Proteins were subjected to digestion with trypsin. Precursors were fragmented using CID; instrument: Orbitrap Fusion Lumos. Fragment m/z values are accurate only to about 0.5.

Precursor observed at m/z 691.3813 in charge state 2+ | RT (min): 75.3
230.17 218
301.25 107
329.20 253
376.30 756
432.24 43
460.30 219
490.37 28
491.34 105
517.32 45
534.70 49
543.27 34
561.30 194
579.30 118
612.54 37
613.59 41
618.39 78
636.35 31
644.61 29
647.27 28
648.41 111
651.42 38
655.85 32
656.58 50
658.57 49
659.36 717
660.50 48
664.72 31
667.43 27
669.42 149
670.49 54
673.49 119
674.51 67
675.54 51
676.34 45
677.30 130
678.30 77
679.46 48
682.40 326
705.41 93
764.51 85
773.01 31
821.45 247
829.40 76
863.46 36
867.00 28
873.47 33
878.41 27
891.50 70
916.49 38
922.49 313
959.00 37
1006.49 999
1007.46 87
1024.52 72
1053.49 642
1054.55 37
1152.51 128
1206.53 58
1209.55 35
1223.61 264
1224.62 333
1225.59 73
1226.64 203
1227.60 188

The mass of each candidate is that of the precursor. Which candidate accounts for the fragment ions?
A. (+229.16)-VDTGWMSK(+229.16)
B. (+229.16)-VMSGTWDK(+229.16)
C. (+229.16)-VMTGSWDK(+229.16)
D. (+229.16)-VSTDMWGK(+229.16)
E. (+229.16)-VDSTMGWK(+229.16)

Option C. b and y ions matched in the spectrum: 4 for A, 10 for B, 14 for C, 5 for D and 4 for E.

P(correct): 99%
Ions assigned: {"a1": 301.25, "b1": 329.20, "y1": 376.30, "a2": 432.24, "b2": 460.30, "y2": 491.34, "b3-H2O": 543.27, "b3": 561.30, "b4": 618.39, "y3-H2O": 659.36, "y3-H2O isotope": 660.50, "y3": 677.30, "parent-H2O^2+": 682.40, "b5": 705.41, "y4": 764.51, "y5": 821.45, "a6": 863.46, "b6-H2O": 873.47, "b6": 891.50, "y6": 922.49, "b7": 1006.49, "b7 isotope": 1007.46, "y7": 1053.49, "y7 isotope": 1054.55}